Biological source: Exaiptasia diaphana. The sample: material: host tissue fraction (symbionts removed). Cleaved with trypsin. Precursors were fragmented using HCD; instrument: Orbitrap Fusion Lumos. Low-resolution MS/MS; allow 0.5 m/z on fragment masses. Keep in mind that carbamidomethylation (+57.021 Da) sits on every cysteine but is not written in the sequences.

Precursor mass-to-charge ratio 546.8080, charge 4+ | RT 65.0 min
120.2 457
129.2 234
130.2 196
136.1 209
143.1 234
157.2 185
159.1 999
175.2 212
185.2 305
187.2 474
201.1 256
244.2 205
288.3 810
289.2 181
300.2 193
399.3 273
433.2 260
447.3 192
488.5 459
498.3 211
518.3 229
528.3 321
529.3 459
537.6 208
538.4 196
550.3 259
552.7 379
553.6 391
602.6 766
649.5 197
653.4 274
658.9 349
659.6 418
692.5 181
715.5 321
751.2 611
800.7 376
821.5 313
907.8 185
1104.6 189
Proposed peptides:
  SVSPTLVAILVEGGAHHLDLR (prob. 99%)
Molecular formula: C97H162N28O29
Precursor error: -1.5 ppm
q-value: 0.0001
From protein: Dipeptidyl peptidase 2 (A0A913WNT3)
Protein positions: 419-439
Species: Exaiptasia diaphana
Observed mass: 2183.203 Da
Marked peaks: 175.2 is y1; 288.3 is y2; 653.4 is y5; 488.5 is y9++; 1104.6 is y10; 552.7 is y10++; 602.6 is y11++; 658.9 is y12++; 715.5 is y13++; 751.2 is y14++; 800.7 is y15++; 907.8 is y17++; 187.2 is b2; 157.2 is y1-H2O; 498.3 is y4-H2O; 159.1 is a2